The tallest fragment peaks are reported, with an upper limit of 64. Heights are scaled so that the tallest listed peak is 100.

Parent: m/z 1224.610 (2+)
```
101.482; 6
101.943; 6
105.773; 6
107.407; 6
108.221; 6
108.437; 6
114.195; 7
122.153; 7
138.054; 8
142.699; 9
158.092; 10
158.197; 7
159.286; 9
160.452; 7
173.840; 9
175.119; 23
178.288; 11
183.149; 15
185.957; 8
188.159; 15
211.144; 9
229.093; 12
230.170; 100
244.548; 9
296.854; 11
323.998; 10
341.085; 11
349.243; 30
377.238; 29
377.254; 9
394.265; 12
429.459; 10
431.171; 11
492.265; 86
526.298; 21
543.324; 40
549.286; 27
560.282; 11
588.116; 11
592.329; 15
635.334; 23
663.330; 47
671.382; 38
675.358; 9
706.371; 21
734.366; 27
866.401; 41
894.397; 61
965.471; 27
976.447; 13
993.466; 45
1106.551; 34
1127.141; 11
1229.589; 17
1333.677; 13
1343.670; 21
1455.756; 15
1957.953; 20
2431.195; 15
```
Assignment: (tmt)-FDGNAC(cam)VILNNNSEQPIGTR - confident, 99%
Annotation: 230.170 -> intact tag, 492.265 -> b2, 894.397 -> b6, 663.330 -> b4, 993.466 -> b7, 866.401 -> a6, 543.324 -> y5, 671.382 -> y6, 1106.551 -> b8, 349.243 -> a1, 377.238 -> b1, 965.471 -> a7, 734.366 -> b5, 549.286 -> b3, 175.119 -> y1, 635.334 -> a4, 706.371 -> a5, 526.298 -> y5-17, 1229.589 -> y11, 183.149 -> int PI-28, 1455.756 -> y13, 1333.677 -> b10, 976.447 -> b7-17, 229.093 -> int NN, 158.092 -> y1-17, 211.144 -> int PI

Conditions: Proteins were digested with trypsin. The data come from Orbitrap Fusion Lumos.